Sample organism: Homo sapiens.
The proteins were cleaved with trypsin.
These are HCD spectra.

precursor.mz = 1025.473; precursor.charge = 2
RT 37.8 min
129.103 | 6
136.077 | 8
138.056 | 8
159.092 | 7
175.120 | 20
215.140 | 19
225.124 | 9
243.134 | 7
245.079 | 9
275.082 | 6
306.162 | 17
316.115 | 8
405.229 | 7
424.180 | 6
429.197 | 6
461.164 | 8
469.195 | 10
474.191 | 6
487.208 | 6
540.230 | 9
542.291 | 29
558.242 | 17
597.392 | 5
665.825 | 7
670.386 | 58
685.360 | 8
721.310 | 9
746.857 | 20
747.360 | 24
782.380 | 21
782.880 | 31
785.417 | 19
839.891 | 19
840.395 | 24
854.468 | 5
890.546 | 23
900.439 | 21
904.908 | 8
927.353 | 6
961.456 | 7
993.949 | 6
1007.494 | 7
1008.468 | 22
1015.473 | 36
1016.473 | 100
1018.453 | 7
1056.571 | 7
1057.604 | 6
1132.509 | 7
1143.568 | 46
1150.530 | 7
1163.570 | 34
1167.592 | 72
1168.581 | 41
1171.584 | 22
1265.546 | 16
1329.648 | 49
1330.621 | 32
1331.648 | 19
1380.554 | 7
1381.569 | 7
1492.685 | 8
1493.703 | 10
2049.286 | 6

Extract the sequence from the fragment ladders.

Precursor: m/z 1025.473; charge: 2+; neutral mass: 2048.931 Da.

Here is the y series, read from the C-terminus and starting from water plus a proton (19.018):
y1 175.120: +156.102 = R
y2 306.162: +131.042 = M
y3 405.229: +99.067 = V
y4 542.291: +137.062 = H
y5 670.386: +128.095 = K
y6 785.417: +115.031 = D
y7 900.439: +115.022 = D
y8 1015.473: +115.034 = D
y9 1143.568: +128.095 = K
y10 1329.648: +186.080 = W
Subtract the last y ion from the whole peptide (MH+): 720.29 = an unread stretch

Stepping through the b ions from the N-terminus, beginning from a proton (1.007):
b2 243.134: +242.127 = a gap that fits E + L/I, or K + N (order open)
b4 487.208: +244.074 = a gap that fits D + E, or M(+15.99) + P (order open)
b5 558.242: +71.034 = A
b6 721.310: +163.068 = Y
b 1150.530: +429.220 = an unread stretch
b 1265.546: +115.016 = D
b 1380.554: +115.008 = D

From these steps alone: [242.127 Da][244.074 Da]AYWKDDDKHVMR.

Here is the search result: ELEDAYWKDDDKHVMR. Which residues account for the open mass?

242.127 Da is EL, whose residues add up to 242.127.
244.074 Da is ED, whose residues add up to 244.070.
Total: 2048.926 Da calculated, 2048.931 Da from the precursor.

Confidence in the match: 0.99
Assigned peaks:
m/z 1016.47: p-H2O^2
m/z 670.39: y5
m/z 1329.65: y10
m/z 1143.57: y9
m/z 1015.47: y8
m/z 782.88: y12^2 isotope
m/z 542.29: y4
m/z 840.40: y13^2 isotope
m/z 747.36: y11^2 isotope
m/z 782.38: y12^2
m/z 900.44: y7
m/z 746.86: y11^2
m/z 175.12: y1
m/z 215.14: a2
m/z 839.89: y13^2
m/z 785.42: y6
m/z 306.16: y2
m/z 558.24: b5
m/z 1265.55: b10
m/z 469.20: b4-H2O
m/z 721.31: b6
m/z 540.23: b5-H2O
m/z 245.08: internal-ED
m/z 225.12: b2-H2O
m/z 1492.69: y11
m/z 136.08: Y immonium
m/z 316.12: internal-EDA
m/z 243.13: b2
m/z 405.23: y3
m/z 1381.57: b11 isotope
m/z 1150.53: b9
m/z 1018.45: b8-NH3
m/z 1132.51: b9-H2O
m/z 159.09: W immonium
m/z 1380.55: b11
m/z 487.21: b4